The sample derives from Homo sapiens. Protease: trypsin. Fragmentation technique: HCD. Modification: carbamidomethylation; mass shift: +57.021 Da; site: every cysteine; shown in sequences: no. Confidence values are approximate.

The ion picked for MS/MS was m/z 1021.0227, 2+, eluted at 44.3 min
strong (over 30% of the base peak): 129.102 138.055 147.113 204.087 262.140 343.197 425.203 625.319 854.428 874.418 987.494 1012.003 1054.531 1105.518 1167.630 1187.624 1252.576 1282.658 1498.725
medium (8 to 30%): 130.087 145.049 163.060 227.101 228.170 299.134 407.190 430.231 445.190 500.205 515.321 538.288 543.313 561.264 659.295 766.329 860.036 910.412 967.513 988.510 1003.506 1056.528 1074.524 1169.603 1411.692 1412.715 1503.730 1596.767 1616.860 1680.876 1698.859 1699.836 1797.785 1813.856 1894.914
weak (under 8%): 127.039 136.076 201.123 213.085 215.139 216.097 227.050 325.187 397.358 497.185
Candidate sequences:
1. KVDSLSEDISLTQSIYDK [very strong]
Modified residues: none; Error: +2.2 ppm; Explained intensity: 71%; Source protein: Scavenger receptor class A member 3 (SCARA3, Q6AZY7); Residues: 79-96; Order taken from the database: K1-V2, T12-Q13
Fragment assignments:
m/z 147.113: y1
m/z 262.140: y2
m/z 425.203: y3
m/z 538.288: y4
m/z 625.319: y5
m/z 854.428: y7
m/z 967.513: y8
m/z 1054.531: y9
m/z 1167.630: y10
m/z 1282.658: y11
m/z 1411.692: y12
m/z 1498.725: y13
m/z 1698.859: y15
m/z 1813.856: y16
m/z 228.170: b2
m/z 343.197: b3
m/z 430.231: b4
m/z 543.313: b5
m/z 874.418: b8
m/z 987.494: b9
m/z 1074.524: b10
m/z 1187.624: b11
m/z 1503.730: b14
m/z 1616.860: b15
m/z 1894.914: b17
m/z 129.102: y1-H2O
m/z 130.087: y1-NH3
m/z 407.190: y3-H2O
m/z 325.187: b3-H2O
m/z 1056.528: b10-H2O
m/z 1169.603: b11-H2O
m/z 515.321: a5
m/z 1012.003: p-H2O++
m/z 201.123: internal SL
m/z 215.139: internal LT
m/z 216.097: internal QS
m/z 445.190: internal LSED
m/z 136.076: immonium Y